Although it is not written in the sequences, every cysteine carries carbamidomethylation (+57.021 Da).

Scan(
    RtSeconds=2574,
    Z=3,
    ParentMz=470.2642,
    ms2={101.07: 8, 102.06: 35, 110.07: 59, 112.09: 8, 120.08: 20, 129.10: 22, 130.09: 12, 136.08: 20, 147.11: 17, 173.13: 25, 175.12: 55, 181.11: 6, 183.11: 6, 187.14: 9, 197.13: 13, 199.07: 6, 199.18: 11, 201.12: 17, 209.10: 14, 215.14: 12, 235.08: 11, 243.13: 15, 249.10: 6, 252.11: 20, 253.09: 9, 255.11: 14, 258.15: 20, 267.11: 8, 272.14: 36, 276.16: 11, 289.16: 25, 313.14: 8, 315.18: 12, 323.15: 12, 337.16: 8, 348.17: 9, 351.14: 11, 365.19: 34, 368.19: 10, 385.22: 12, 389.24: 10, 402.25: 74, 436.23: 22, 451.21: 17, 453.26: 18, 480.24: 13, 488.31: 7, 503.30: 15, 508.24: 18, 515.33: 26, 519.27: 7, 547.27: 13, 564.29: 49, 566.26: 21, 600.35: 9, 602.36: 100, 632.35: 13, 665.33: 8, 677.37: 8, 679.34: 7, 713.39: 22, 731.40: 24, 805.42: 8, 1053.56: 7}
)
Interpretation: IIEHDAIEVLEK
ID confidence: high
Next best: none in contention
Modified residues: none
Formula: C63H105N15O21
Calculated mass: 1407.7609 Da
Bonds covered: 6 of 11
Precursor neutral mass: 1407.771 Da
Fragment annotation: 110.07 imm. H, 102.06 imm. E, 129.10 y1-H2O, 258.15 y2-H2O, 147.11 y1, 130.09 y1-NH3, 199.18 a2, 276.16 y2, 389.24 y3, 1053.56 y9, 679.34 b6, 488.31 y4
Probably co-isolated: INHAQLESLLNR (3+), giving 175.12 y1, 289.16 y2, 365.19 b3, 402.25 y3, 436.23 b4, 515.33 y4, 564.29 b5, 602.36 y5, 677.37 b6, 731.40 y6

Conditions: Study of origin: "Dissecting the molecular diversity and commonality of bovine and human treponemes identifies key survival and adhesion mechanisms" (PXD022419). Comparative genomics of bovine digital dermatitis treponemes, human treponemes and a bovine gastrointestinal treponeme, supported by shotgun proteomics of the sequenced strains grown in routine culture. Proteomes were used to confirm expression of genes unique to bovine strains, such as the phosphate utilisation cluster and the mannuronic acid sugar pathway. Conditions of this sample: material: cell pellet. Digestion protease: trypsin. These spectra were measured on Q Exactive.